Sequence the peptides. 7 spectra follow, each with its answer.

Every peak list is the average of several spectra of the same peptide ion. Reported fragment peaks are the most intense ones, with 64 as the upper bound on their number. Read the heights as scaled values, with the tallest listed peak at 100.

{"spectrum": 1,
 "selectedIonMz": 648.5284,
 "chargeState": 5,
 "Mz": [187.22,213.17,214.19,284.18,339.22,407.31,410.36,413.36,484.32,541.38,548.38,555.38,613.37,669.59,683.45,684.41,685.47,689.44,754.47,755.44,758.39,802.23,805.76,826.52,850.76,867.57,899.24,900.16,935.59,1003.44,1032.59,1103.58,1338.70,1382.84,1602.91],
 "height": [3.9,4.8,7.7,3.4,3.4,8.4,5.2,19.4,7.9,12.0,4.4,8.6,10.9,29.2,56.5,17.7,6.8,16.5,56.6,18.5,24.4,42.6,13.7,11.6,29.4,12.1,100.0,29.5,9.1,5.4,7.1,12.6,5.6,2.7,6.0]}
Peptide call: KPEDAAAAAAAPAVHAPPPPAPHAEVDVSSPDGK
Confidence: very likely, 90%
Molecular formula: C142H220N40O47 | Calculated mass: 3237.6055 Da
Matched peaks: 689.44 (y_7) | 1032.59 (y_10) | 1103.58 (y_11) | 669.59 (y_13++) | 1602.91 (y_16) | 802.23 (y_16++) | 850.76 (y_17++) | 899.24 (y_18++) | 1003.44 (y_20++) | 758.39 (y_23+++) | 805.76 (y_25+++) | 541.38 (b_5) | 683.45 (b_7) | 754.47 (b_8) | 413.36 (b_9++) | 484.32 (b_11++) | 867.57 (b_19++) | 187.22 (y_2-NH3) | 684.41 (b_7 iso1) | 755.44 (b_8 iso1)

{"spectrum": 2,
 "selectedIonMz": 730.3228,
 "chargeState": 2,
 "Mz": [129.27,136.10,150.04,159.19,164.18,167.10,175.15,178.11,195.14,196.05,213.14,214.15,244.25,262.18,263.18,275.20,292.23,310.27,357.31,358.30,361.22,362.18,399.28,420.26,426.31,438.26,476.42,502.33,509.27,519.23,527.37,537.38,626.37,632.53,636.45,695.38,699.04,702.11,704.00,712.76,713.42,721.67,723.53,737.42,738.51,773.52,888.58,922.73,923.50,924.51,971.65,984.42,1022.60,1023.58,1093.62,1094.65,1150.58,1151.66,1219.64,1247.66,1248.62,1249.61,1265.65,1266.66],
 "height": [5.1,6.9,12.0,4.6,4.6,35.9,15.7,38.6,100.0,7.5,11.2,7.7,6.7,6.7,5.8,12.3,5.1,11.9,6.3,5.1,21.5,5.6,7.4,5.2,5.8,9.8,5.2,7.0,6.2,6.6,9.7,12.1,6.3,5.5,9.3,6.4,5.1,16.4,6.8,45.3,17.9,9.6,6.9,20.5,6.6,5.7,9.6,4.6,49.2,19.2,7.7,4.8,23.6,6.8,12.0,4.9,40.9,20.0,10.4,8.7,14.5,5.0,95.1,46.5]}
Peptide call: GHN[Deamidated]GAVWTC[Carbamidomethyl]DVSR
Confidence: near certain, 99%
Molecular formula: C60H90N20O21S | Calculated mass: 1458.6310 Da
Matched peaks: 175.15 (y_1) | 262.18 (y_2) | 361.22 (y_3) | 476.42 (y_4) | 636.45 (y_5) | 737.42 (y_6) | 923.50 (y_7) | 1022.60 (y_8) | 1093.62 (y_9) | 1150.58 (y_10) | 1265.65 (y_11) | 702.11 (y_12++) | 195.14 (b_2) | 310.27 (b_3) | 438.26 (b_5) | 537.38 (b_6) | 723.53 (b_7) | 984.42 (b_9) | 244.25 (y_2-H2O) | 1247.66 (y_11-H2O) | 1248.62 (y_11-NH3) | 292.23 (b_3-H2O) | 420.26 (b_5-H2O) | 519.23 (b_6-H2O) | 167.10 (a_2) | 509.27 (a_6) | 695.38 (a_7) | 721.67 (prec-H2O++) | 159.19 (imm W) | 362.18 (y_3 iso1) | 738.51 (y_6 iso1) | 924.51 (y_7 iso1) | 1023.58 (y_8 iso1) | 1094.65 (y_9 iso1) | 1151.66 (y_10 iso1) | 1249.61 (y_11-NH3 iso1) | 1266.66 (y_11 iso1)

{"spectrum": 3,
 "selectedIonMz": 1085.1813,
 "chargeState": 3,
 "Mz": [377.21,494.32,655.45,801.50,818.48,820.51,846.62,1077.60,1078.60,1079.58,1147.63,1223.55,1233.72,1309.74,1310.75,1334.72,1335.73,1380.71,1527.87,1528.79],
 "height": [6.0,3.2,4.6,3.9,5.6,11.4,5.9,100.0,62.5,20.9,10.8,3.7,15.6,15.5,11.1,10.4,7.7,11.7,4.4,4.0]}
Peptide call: HVAIIGPSANDAYAM[Oxidation]GGDYTGVPC[Carbamidomethyl]NPTTFLK
Confidence: very likely, 90%
Molecular formula: C143H217N37O46S2 | Calculated mass: 3252.5220 Da
Matched peaks: 820.51 (y_7) | 1077.60 (y_9) | 1233.72 (y_11) | 1334.72 (y_12) | 1147.63 (y_21++) | 846.62 (b_9) | 1309.74 (b_13) | 655.45 (b_13++) | 1380.71 (b_14) | 1527.87 (b_15) | 818.48 (a_9) | 1078.60 (y_9 iso1) | 1310.75 (b_13 iso1) | 1335.73 (y_12 iso1) | 1528.79 (b_15 iso1)

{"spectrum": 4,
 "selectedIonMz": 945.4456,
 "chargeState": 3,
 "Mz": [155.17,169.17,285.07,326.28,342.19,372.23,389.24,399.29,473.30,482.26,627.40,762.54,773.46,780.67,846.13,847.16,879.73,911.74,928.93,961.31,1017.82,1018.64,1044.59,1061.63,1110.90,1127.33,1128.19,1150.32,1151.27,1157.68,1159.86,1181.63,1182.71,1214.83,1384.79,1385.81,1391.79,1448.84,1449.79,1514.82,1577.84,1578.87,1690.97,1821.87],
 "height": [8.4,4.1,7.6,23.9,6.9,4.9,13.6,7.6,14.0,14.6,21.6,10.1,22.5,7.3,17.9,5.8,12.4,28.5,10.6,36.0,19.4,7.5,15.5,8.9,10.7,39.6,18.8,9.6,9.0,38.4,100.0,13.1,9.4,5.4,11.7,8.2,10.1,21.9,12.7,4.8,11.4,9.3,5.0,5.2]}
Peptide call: GTDDEPGEIVMIEGPIHSSNVM[Oxidation]LYSK
Confidence: very likely, 90%
Molecular formula: C121H192N30O44S2 | Calculated mass: 2833.3150 Da
Matched peaks: 1044.59 (y_9) | 1181.63 (y_10) | 1391.79 (y_12) | 1448.84 (y_13) | 1577.84 (y_14) | 1690.97 (y_15) | 846.13 (y_15++) | 1821.87 (y_16) | 911.74 (y_16++) | 961.31 (y_17++) | 1017.82 (y_18++) | 1110.90 (y_20++) | 389.24 (b_4) | 780.67 (y_14-H2O++) | 1150.32 (y_21-H2O++) | 1214.83 (y_22-H2O++) | 372.23 (b_4-NH3) | 773.46 (y_21+++ or a_8) | 1182.71 (y_10 iso1) | 1449.79 (y_13 iso1) | 1578.87 (y_14 iso1)

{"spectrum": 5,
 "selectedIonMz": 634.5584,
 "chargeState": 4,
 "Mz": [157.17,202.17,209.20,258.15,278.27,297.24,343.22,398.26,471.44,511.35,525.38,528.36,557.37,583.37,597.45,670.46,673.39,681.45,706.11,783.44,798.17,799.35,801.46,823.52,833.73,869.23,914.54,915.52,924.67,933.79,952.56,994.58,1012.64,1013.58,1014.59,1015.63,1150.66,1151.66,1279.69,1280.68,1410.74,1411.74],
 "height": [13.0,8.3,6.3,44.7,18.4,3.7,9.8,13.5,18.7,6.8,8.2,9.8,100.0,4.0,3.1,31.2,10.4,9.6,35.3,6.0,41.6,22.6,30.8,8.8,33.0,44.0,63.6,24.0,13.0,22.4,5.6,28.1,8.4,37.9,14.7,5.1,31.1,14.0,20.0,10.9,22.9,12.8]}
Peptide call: HHPGQIEAAAIMEHVLEGSSYMK
Confidence: near certain, 99%
Molecular formula: C110H171N31O34S2 | Calculated mass: 2534.2046 Da
Matched peaks: 278.27 (y_2) | 528.36 (y_4) | 801.46 (y_7) | 914.54 (y_8) | 1013.58 (y_9) | 1150.66 (y_10) | 1279.69 (y_11) | 1410.74 (y_12) | 706.11 (y_12++) | 798.17 (y_14++) | 833.73 (y_15++) | 869.23 (y_16++) | 933.79 (y_17++) | 557.37 (b_5) | 670.46 (b_6) | 471.44 (b_9++) | 1012.64 (b_10) | 511.35 (y_4-NH3) | 597.45 (y_5-H2O) | 783.44 (y_7-H2O) | 994.58 (b_10-H2O) | 924.67 (y_17-H2O++ or b_9-NH3) | 915.52 (y_8 iso1) | 1014.59 (y_9 iso1) | 1151.66 (y_10 iso1) | 1280.68 (y_11 iso1) | 1411.74 (y_12 iso1)

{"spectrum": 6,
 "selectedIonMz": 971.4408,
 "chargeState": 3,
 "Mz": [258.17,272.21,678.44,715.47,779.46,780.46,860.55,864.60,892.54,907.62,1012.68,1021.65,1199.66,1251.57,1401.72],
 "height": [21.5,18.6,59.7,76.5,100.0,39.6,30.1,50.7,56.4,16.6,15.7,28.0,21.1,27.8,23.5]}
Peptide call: KPEGPILEFDC[Carbamidomethyl]NFNDDELTIENM[Oxidation]R
Confidence: very likely, 90%
Molecular formula: C124H190N32O45S2 | Calculated mass: 2911.3004 Da
Matched peaks: 678.44 (y_5) | 779.46 (y_6) | 892.54 (y_7) | 1021.65 (y_8) | 1251.57 (y_10) | 864.60 (b_8) | 780.46 (y_6 iso1)

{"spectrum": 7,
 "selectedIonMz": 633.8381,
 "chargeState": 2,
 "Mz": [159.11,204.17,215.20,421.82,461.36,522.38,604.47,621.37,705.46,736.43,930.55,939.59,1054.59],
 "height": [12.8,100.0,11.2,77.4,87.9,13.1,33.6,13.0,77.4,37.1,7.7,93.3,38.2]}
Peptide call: IVDPHTVSVN[Deamidated]GK
Confidence: near certain, 99%
Molecular formula: C55H91N15O19 | Calculated mass: 1265.6616 Da
Matched peaks: 204.17 (y_2) | 604.47 (y_6) | 705.46 (y_7) | 421.82 (y_8++) | 939.59 (y_9) | 1054.59 (y_10) | 461.36 (y_9-H2O++) | 930.55 (b_9-H2O)

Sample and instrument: Sample: Zea mays. Which fragmentation method? HCD. The fragment scans are low resolution (about ±0.5 m/z).